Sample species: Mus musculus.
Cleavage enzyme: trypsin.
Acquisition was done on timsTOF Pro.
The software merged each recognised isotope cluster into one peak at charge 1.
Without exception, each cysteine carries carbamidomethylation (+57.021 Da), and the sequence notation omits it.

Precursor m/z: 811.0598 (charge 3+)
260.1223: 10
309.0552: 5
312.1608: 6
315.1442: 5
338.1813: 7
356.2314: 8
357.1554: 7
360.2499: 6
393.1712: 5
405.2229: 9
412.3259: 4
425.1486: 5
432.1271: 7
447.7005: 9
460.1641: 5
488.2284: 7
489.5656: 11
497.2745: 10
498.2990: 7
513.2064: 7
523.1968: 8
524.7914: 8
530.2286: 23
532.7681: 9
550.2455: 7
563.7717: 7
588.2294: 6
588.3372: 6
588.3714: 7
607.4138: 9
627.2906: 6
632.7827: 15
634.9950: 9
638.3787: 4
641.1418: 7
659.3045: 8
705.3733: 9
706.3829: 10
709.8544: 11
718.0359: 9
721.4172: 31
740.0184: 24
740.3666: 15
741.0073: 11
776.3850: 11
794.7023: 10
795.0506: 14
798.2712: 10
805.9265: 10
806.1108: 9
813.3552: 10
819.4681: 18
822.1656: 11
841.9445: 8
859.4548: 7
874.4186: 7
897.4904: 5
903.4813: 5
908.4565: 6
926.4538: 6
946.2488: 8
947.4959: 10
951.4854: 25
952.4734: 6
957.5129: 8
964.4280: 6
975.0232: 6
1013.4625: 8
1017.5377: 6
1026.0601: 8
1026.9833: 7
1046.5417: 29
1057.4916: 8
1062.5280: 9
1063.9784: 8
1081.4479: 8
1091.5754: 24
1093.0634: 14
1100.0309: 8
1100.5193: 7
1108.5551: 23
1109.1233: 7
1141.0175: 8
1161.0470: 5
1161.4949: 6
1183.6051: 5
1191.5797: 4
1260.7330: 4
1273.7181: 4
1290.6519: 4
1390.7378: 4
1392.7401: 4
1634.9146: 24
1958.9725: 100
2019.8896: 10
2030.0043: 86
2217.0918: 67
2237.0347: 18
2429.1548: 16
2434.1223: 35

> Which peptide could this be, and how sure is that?
SQWAGPLCLQEVDEPPQHALR, secure, 99%

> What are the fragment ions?
m/z 315.1442: WAG internal
m/z 513.2064: b5-NH3
m/z 530.2286: b5
m/z 627.2906: b6
m/z 709.8544: y12++
m/z 721.4172: y6
m/z 740.3666: b7
m/z 947.4959: y8
m/z 951.4854: y16++
m/z 1062.5280: y9
m/z 1063.9784: b19-NH3++
m/z 1100.0309: y19-NH3++
m/z 1108.5551: y19++
m/z 1290.6519: y11
m/z 1958.9725: y17
m/z 2030.0043: y18

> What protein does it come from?
Phosphatidylethanolamine-binding protein 1 (Pebp1, P70296), residues 6 to 26.